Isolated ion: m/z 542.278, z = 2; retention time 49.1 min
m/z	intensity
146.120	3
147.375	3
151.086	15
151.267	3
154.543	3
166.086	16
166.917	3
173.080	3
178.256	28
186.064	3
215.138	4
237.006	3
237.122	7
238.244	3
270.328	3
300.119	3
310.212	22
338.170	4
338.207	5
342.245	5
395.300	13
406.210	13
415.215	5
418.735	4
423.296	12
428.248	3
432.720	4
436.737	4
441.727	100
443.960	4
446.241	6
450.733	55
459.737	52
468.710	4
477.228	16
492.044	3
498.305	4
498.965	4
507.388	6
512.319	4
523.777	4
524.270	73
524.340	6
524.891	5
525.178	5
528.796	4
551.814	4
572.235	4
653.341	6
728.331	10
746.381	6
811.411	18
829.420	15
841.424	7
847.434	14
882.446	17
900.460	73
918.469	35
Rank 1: ELIRSM[Oxidation]TAF (very high, 99%)
Modifications: oxidation on M6; Monoisotopic mass: 1082.5430 Da; Explained intensity: 42%; Neutral mass: 1082.541 Da
Explained peaks: b8-H2O at 900.46, b8-H2O++ at 450.73, b8++ at 459.74, b8 at 918.47, y1 at 166.09, b7-H2O at 829.42, b7 at 847.43, y6 at 728.33, y7 at 841.42, y2 at 237.12, b6 at 746.38, b3-H2O at 338.21, b7-H2O++ at 415.22, a2 at 215.14, b4 at 512.32, y5 at 572.24, y3 at 338.17

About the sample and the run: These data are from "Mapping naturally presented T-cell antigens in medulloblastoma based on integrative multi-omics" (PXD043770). The origin of the sample is Homo sapiens. Experimental condition: material: brain tumor tissue; clinical group: medulloblastoma; extract: HLA class I immunoprecipitation (W6/32). Was there a digestion step? No, the peptides were measured without protease treatment. Instrument used: Orbitrap Fusion Lumos. Fragmentation used: CID.